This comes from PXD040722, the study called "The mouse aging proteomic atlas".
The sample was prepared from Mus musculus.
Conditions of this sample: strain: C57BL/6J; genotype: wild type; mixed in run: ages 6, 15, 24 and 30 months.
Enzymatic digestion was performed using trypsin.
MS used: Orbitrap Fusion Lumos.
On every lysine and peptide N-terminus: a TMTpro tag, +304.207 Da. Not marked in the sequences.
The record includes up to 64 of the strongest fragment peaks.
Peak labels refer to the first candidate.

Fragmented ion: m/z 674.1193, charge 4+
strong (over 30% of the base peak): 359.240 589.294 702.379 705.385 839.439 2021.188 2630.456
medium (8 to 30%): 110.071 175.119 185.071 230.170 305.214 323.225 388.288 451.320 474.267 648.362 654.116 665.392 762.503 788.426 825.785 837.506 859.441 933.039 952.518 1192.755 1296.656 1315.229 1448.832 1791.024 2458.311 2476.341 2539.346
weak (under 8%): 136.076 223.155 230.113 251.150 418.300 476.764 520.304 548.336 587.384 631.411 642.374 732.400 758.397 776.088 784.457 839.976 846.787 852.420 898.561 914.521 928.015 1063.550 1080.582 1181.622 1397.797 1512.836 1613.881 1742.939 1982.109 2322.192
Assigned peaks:
110.071  immonium H
175.119  y1
223.155  int. LH-CO
230.113  int. TQ
251.150  int. LH
305.214  cleaved tag
359.240  y3
474.267  y4
476.764  y8²⁺
520.304  b2
548.336  int. KD
589.294  y5
648.362  b3
702.379  y6
705.385  b4
788.426  b5-CH4SO
839.439  y7
852.420  b5
928.015  b11²⁺
952.518  y8
1063.550  y9-NH3
1080.582  y9
1181.622  y10
1296.656  y11
1397.797  b7
1448.832  b8-CH4SO
1512.836  b8
1613.881  b9
1791.024  b11-CH4SO
1982.109  y15-CH4SO
What it could be:
#1 NTQGM[+15.9949]LKDTQLHLDDALR (0.99)
Modifications: oxidation on M5
Chemical formula: C102[13C]14H195N29[15N]4O37S
Theoretical neutral mass: 2692.4463 Da
Bond coverage: 14 of 17
Protein match: Myosin-4 (Myh4, Q5SX39)
Location: 1649-1666
Measured neutral mass: 2692.448 Da
Residues the ladder does not order: N1-T2, L6-K7, A16-L17